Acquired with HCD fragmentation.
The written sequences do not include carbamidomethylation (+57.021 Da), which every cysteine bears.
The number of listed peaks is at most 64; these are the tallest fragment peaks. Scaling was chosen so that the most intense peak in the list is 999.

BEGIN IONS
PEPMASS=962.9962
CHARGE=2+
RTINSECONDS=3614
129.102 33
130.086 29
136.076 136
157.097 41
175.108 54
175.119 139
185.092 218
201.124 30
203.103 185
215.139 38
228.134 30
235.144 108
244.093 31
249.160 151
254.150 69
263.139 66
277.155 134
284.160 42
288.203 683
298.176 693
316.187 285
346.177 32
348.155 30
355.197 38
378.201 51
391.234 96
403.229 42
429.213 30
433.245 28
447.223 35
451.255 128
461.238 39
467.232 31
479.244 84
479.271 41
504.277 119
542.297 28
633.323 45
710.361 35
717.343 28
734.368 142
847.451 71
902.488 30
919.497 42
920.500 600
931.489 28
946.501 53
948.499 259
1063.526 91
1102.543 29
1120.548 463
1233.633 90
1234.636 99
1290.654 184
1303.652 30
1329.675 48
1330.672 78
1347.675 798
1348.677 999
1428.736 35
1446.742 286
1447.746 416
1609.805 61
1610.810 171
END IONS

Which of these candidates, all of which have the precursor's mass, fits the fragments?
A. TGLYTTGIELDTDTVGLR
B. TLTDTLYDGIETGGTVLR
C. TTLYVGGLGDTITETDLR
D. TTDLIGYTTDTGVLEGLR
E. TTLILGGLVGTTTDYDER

Answer: C
Matched ions (b and y): 2 for A, 5 for B, 17 for C, 3 for D and 4 for E.

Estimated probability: 99%
Fragment annotation:
* 129.102 = int. VG-CO
* 136.076 = imm Y
* 157.097 = int. VG
* 175.108 = a2
* 175.119 = y1
* 185.092 = b2-H2O
* 203.103 = b2
* 215.139 = int. TL
* 228.134 = int. GGL
* 235.144 = int. YV-CO
* 249.160 = int. LY-CO
* 263.139 = int. YV
* 277.155 = int. LY
* 288.203 = y2
* 298.176 = b3-H2O
* 316.187 = b3
* 378.201 = int. TLY
* 403.229 = y3
* 433.245 = int. LYVG
* 461.238 = b4-H2O
* 504.277 = y4
* 633.323 = y5
* 717.343 = y6-NH3
* 734.368 = y6
* 847.451 = y7
* 948.499 = y8
* 1063.526 = y9
* 1102.543 = y10-H2O
* 1120.548 = y10
* 1233.633 = y11
* 1234.636 = y11 isotope
* 1290.654 = y12
* 1329.675 = y13-H2O
* 1347.675 = y13
* 1348.677 = y13 isotope
* 1428.736 = y14-H2O
* 1446.742 = y14
* 1447.746 = y14 isotope
* 1609.805 = y15